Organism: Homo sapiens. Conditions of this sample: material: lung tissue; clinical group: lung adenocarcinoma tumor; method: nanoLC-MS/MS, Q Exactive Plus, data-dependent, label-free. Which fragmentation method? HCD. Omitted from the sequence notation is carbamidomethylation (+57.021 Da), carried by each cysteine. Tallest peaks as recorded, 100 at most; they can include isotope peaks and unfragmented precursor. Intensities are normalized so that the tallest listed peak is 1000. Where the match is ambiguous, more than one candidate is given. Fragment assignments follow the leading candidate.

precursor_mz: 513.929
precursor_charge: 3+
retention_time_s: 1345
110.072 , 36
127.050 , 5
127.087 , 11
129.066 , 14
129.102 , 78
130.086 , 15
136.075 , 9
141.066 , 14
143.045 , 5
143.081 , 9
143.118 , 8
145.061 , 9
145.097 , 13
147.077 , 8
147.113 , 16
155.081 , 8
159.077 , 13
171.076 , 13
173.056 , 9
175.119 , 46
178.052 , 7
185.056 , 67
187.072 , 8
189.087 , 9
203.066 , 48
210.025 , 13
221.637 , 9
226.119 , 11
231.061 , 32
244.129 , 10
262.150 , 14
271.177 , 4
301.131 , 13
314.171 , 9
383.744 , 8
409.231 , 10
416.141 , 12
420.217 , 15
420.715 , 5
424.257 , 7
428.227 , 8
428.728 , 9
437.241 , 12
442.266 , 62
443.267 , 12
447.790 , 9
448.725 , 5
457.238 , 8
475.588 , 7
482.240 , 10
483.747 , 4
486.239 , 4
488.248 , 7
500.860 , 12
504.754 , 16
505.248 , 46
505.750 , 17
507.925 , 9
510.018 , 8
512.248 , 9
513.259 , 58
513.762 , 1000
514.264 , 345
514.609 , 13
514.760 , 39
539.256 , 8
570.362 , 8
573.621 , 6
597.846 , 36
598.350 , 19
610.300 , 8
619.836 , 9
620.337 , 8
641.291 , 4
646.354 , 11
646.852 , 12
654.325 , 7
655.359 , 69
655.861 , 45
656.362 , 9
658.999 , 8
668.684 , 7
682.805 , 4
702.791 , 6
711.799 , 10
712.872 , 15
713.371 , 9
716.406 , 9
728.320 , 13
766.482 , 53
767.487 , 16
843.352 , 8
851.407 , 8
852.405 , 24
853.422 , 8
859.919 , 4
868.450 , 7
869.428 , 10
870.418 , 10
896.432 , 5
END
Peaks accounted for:
129.102	y1-H2O
130.086	y1-NH3
147.113	y1
203.066	a2
221.637	y4++
231.061	b2
383.744	y7++
416.141	internal DN(deam)GQ
424.257	y4-H2O
437.241	y12+++
442.266	y4
443.267	y4 isotope
447.790	y8++
507.925	precursor-H2O+++
570.362	y5
597.846	y11++
598.350	y11++ isotope
646.354	y12-H2O++
646.852	y12-NH3++
655.359	y12++
655.861	y12++ isotope
656.362	y12++ 2nd isotope
712.872	y13++
713.371	y13++ isotope
766.482	y7
767.487	y7 isotope
Top hit: DDN(deam)GQDKPVKPPTK 98%
Modifications: deamidation on N3; Chemical formula: C65H106N18O25; Monoisotopic mass: 1538.7577 Da; Bond coverage: 8 of 13; Neutral mass: 1538.765 Da